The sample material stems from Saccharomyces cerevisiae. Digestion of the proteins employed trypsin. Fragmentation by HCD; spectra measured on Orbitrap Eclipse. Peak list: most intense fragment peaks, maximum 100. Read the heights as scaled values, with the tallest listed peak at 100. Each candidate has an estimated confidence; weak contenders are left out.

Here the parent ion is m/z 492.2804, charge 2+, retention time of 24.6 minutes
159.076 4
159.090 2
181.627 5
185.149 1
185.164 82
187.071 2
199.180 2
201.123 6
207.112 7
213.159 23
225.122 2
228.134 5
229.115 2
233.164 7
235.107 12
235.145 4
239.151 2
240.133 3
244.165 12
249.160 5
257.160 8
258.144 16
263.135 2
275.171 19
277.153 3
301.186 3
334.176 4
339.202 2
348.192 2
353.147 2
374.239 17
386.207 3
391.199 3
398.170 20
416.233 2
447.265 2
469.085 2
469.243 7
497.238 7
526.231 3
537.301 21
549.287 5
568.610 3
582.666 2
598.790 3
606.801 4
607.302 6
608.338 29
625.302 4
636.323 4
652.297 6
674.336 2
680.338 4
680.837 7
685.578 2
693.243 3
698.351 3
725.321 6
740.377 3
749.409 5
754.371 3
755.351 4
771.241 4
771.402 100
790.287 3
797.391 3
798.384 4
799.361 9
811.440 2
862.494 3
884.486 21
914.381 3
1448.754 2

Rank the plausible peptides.
VLYAYVQK (99%)

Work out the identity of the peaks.
185.164	a2
207.112	internal YA-CO
213.159	b2
228.134	internal VQ
235.107	internal YA
249.160	internal LY-CO
257.160	y2-H2O
258.144	y2-NH3
275.171	y2
277.153	internal LY
334.176	internal AYV
348.192	internal LYA
374.239	y3
386.207	y6++
391.199	internal YVQ
398.170	internal YAY
497.238	internal YAYV
537.301	y4
608.338	y5
754.371	y6-NH3
771.402	y6
884.486	y7